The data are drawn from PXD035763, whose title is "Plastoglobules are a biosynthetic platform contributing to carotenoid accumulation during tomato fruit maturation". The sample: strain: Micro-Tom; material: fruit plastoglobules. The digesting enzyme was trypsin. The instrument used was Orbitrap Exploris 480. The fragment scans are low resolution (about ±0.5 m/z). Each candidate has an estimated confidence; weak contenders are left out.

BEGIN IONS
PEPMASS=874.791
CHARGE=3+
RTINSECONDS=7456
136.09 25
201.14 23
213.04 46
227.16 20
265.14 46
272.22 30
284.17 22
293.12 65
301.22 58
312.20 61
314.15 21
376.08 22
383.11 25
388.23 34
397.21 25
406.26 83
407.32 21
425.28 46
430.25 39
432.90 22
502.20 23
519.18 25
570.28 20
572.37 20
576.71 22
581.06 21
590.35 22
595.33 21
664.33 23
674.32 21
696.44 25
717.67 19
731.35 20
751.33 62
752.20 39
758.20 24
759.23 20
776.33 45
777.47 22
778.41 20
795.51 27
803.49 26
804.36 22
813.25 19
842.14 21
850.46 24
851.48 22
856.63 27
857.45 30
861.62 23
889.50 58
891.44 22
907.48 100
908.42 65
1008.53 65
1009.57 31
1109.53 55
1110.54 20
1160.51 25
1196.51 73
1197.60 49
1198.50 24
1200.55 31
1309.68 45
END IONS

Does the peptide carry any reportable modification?
No.

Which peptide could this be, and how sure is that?
  EYLIAEGLPDVIISTTGVSSFEGPK: 0.99

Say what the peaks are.
136.09 → immonium Y
227.16 → y2-NH3
265.14 → a2
284.17 → y3-NH3
293.12 → b2
301.22 → y3
388.23 → b3-H2O
406.26 → b3
407.32 → b3 iso1
430.25 → y4
519.18 → b4
572.37 → b5-H2O
590.35 → b5
664.33 → y6
751.33 → y7
752.20 → y7 iso1
776.33 → b7
777.47 → b7 iso1
850.46 → y8
889.50 → b8
907.48 → y9
908.42 → y9 iso1
1008.53 → y10
1009.57 → y10 iso1
1109.53 → y11
1110.54 → y11 iso1
1196.51 → y12
1197.60 → y12 iso1
1200.55 → b11
1309.68 → y13